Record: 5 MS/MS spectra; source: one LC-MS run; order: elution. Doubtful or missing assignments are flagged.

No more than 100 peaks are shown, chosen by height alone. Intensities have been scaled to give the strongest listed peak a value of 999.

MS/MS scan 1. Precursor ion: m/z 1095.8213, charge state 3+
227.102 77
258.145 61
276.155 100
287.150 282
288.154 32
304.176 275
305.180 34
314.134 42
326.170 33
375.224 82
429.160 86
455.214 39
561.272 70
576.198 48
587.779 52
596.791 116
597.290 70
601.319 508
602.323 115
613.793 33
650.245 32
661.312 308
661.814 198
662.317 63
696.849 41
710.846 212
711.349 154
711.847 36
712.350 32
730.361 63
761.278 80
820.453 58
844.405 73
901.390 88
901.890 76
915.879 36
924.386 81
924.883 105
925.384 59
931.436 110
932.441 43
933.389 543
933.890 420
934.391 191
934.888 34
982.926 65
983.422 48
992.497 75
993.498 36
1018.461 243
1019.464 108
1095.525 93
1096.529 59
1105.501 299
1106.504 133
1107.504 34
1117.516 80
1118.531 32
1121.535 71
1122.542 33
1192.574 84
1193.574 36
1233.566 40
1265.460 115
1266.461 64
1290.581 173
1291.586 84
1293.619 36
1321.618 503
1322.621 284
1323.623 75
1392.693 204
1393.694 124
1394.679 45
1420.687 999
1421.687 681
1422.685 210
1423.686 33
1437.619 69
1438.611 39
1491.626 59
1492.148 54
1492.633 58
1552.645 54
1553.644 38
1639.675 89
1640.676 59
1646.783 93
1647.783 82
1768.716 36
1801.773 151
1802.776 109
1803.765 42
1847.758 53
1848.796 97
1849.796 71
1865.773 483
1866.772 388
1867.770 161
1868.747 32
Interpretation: FRPPPPQGDEAEVPESDM[+15.9949]GQSSSNEPEVEK
How sure: 99%
Next best: none close
Mods: oxidation on M18 | Backbone bonds with an ion: 21 of 29 | Observed mass: 3284.442 Da
Matched peaks:
1420.687: b_13
1421.687: b_13 isotope
933.389: y_17++
601.319: y_5
1321.618: b_12
1865.773: y_17
933.890: y_17++ isotope
1866.772: y_17 isotope
661.312: b_12++
1105.501: y_10
1322.621: b_12 isotope
287.150: b_2-NH3
304.176: b_2
1018.461: y_9
710.846: b_13++
1422.685: b_13 2nd isotope
1392.693: a_13
661.814: b_12++ isotope
934.391: y_17++ 2nd isotope
1290.581: y_12
1867.770: y_17 2nd isotope
711.349: b_13++ isotope
1801.773: y_17-CH4SO
1106.504: y_10 isotope
1393.694: a_13 isotope
596.791: b_11++
602.323: y_5 isotope
931.436: y_8
1802.776: y_17-CH4SO isotope
1019.464: y_9 isotope
924.883: y_17-NH3++
276.155: y_2
1646.783: b_15
1639.675: y_15
901.390: y_17-CH4SO++
429.160: PESD internal
1291.586: y_12 isotope
1192.574: b_11
375.224: y_3
1647.783: b_15 isotope
924.386: y_17-H2O++
227.102: PE internal
901.890: y_17-CH4SO++ isotope
1323.623: b_12 2nd isotope
992.497: b_9
844.405: y_7
1121.535: b_10
597.290: b_11++ isotope
561.272: b_10++
1437.619: y_13
982.926: y_18++
662.317: b_12++ 2nd isotope
730.361: y_6
258.145: y_2-H2O
1640.676: y_15 isotope
925.384: y_17-NH3++ isotope
820.453: b_7
1552.645: y_14
1847.758: y_17-H2O
576.198: PESDM[+15.9949] internal
983.422: y_18++ isotope
932.441: y_8 isotope
1803.765: y_17-CH4SO 2nd isotope
314.134: PES internal
1233.566: y_11
1438.611: y_13 isotope
455.214: EVPE internal
1553.644: y_14 isotope
711.847: b_13++ 2nd isotope
1293.619: a_12
1193.574: b_11 isotope
993.498: b_9 isotope
1768.716: y_16
305.180: b_2 isotope
934.888: y_17++ 3rd isotope
1107.504: y_10 2nd isotope
1122.542: b_10 isotope
1423.686: b_13 3rd isotope
326.170: EVP internal
712.350: b_13++ 3rd isotope
288.154: b_2-NH3 isotope

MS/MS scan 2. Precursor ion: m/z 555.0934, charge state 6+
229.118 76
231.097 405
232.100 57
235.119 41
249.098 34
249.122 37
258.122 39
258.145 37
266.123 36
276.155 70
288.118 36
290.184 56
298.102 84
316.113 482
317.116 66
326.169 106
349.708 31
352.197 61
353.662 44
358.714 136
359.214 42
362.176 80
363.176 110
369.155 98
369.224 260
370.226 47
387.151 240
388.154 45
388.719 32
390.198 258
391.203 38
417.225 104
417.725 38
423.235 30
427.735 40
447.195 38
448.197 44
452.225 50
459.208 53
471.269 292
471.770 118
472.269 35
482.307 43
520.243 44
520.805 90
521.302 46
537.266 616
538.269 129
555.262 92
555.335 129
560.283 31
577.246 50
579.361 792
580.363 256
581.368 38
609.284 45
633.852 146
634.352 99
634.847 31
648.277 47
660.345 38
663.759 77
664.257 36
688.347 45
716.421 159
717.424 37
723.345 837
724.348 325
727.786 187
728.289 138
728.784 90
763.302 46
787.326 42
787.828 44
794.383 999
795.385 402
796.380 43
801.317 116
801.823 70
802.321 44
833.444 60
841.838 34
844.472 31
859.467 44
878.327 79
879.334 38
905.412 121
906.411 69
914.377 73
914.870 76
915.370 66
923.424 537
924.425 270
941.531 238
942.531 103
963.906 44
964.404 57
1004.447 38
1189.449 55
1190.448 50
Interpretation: TELDPPHDSNDDSSHHQFPEVPQHPLPPR
How sure: 90%
Next best: none close
Mods: none | Backbone bonds with an ion: 11 of 28 | Observed mass: 3324.517 Da
Matched peaks:
579.361: y_5
231.097: b_2
471.269: y_8++
369.224: y_3
580.363: y_5 isotope
941.531: y_8
716.421: y_6
633.852: y_11++
358.714: y_6++
905.412: b_8
471.770: y_8++ isotope
363.176: PQH internal
326.169: b_3-H2O
942.531: y_8 isotope
634.352: y_11++ isotope
520.805: y_9++
906.411: b_8 isotope
352.197: y_3-NH3
232.100: b_2 isotope
290.184: y_5++
459.208: b_4
370.226: y_3 isotope
648.277: PPHDSN internal
521.302: y_9++ isotope
482.307: y_4
359.214: y_6++ isotope
581.368: y_5 2nd isotope
717.424: y_6 isotope
472.269: y_8++ 2nd isotope
844.472: y_7

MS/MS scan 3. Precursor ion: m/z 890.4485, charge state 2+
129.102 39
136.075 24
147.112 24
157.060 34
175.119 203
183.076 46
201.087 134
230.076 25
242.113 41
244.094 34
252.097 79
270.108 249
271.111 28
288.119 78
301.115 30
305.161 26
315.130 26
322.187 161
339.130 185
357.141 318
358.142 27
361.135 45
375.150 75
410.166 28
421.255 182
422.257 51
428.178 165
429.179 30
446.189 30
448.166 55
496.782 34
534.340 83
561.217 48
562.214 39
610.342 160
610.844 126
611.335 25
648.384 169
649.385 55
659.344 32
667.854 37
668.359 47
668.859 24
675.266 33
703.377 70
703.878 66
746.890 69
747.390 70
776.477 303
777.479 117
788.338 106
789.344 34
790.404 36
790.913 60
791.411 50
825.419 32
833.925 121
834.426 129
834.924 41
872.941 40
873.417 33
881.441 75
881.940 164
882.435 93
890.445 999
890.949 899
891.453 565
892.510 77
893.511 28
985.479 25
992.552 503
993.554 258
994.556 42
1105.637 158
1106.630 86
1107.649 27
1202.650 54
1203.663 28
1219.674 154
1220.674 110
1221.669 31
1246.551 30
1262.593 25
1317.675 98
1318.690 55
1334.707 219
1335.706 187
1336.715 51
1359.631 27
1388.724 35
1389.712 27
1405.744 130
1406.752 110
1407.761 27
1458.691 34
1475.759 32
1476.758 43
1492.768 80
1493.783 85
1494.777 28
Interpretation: [+42.0106]-ASSSADNLTDKNIVFR
How sure: 99%
Next best: none close
Mods: acetylation on the N-terminus | Backbone bonds with an ion: 14 of 15 | Observed mass: 1778.882 Da
Matched peaks:
890.445: precursor++
890.949: precursor++ isotope
891.453: precursor++ 2nd isotope
992.552: y_8
357.141: b_4-H2O
776.477: y_6
993.554: y_8 isotope
270.108: b_3-H2O
1334.707: y_11
175.119: y_1
1335.706: y_11 isotope
421.255: y_3
648.384: y_5
428.178: b_5-H2O
881.940: precursor-NH3++
322.187: y_2
610.342: y_10++
1105.637: y_9
1219.674: y_10
201.087: b_2
1405.744: y_12
834.426: y_15++ isotope
610.844: y_10++ isotope
833.925: y_15++
777.479: y_6 isotope
1406.752: y_12 isotope
1220.674: y_10 isotope
788.338: b_8
1317.675: y_11-NH3
882.435: precursor-NH3++ isotope
1493.783: y_13 isotope
534.340: y_4
1492.768: y_13
288.119: b_3
881.441: precursor-H2O++
375.150: b_4
703.377: y_12++
747.390: y_13++ isotope
746.890: y_13++
703.878: y_12++ isotope
790.913: y_14++ isotope
649.385: y_5 isotope
1202.650: y_10-NH3
422.257: y_3 isotope
1336.715: y_11 2nd isotope
791.411: y_14++ 2nd isotope
561.217: b_6
668.359: y_11++ isotope
183.076: b_2-H2O
361.135: SSAD internal
1476.758: y_13-NH3 isotope
994.556: y_8 2nd isotope
834.924: y_15++ 2nd isotope
667.854: y_11++
790.404: y_14++
1388.724: y_12-NH3
1458.691: b_14
789.344: b_8 isotope
496.782: y_8++
675.266: b_7
659.344: y_11-NH3++
1475.759: y_13-NH3
825.419: y_15-NH3++
1221.669: y_10 2nd isotope
446.189: b_5
301.115: ADN internal
429.179: b_5-H2O isotope
1246.551: b_12
271.111: b_3-H2O isotope
1203.663: y_10-NH3 isotope
1494.777: y_13 2nd isotope
1359.631: b_13
358.142: b_4-H2O isotope
1407.761: y_12 2nd isotope
305.161: y_2-NH3
230.076: DN internal
668.859: y_11++ 2nd isotope

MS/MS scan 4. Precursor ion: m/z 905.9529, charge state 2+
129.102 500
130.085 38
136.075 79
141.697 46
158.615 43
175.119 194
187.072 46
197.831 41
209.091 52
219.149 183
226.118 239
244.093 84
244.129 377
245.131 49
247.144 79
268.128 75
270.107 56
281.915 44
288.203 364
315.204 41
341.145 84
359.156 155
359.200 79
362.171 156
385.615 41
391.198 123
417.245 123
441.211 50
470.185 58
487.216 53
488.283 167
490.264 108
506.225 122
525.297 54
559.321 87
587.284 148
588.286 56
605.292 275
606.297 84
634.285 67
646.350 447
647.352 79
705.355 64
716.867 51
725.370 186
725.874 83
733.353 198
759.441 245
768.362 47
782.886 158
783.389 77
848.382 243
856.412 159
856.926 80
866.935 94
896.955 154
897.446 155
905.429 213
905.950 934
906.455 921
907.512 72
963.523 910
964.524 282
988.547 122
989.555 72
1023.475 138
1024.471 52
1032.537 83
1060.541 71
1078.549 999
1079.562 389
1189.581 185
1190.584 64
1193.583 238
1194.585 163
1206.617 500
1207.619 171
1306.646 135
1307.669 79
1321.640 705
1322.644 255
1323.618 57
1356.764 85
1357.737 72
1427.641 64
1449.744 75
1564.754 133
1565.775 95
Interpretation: unknown
Observed mass: 1809.891 Da

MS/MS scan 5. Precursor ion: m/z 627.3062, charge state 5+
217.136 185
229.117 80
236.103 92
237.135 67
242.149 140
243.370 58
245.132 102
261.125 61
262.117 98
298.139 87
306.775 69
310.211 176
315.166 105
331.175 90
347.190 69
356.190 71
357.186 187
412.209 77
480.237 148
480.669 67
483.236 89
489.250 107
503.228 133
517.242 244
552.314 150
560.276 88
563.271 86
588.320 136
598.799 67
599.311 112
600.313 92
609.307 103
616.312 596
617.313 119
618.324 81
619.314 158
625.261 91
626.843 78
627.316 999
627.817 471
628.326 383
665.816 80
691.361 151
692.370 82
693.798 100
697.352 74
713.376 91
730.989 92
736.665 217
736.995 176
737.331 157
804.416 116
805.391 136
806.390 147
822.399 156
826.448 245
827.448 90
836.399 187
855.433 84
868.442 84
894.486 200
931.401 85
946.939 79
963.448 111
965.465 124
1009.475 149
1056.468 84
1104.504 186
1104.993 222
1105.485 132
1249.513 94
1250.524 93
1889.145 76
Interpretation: IM[+15.9949]GAAGVPLVPGYHGHEQDIDHMKSEAEK
How sure: 90%
Next best: none close
Mods: oxidation on M2 | Backbone bonds with an ion: 11 of 28 | Observed mass: 3131.495 Da
Matched peaks:
616.312: b_7
826.448: b_9
517.242: b_6
736.665: y_19+++
1104.504: y_19++
310.211: VPL internal
736.995: y_19+++ isotope
737.331: y_19+++ 2nd isotope
822.399: y_7
691.361: y_6
552.314: b_7-CH4SO
480.237: y_8++
588.320: a_7
805.391: y_7-NH3
617.313: b_7 isotope
489.250: a_6
713.376: b_8
827.448: b_9 isotope
563.271: y_5
1056.468: y_9-H2O
692.370: y_6 isotope
347.190: y_3
261.125: b_2

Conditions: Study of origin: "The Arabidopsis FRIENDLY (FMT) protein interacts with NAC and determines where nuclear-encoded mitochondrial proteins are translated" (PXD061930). The sample originates from Arabidopsis thaliana. The study asks which proteins are near the Arabidopsis FRIENDLY (FMT) protein during translation, using TurboID proximity labelling. Seedlings expressing Turbo-FMT or the Turbo-YFP control were labelled with biotin, with or without prior cycloheximide to block translation. Biotinylated proteins were purified and identified by LC-MS/MS. Experimental condition: material: seedlings; time: 8 days growth, 6 h biotin labelling; medium: liquid medium; extract: streptavidin-purified biotinylated proteins, on-bead trypsin digest. Peptides were produced with trypsin as the protease. These spectra were measured on Q Exactive Plus.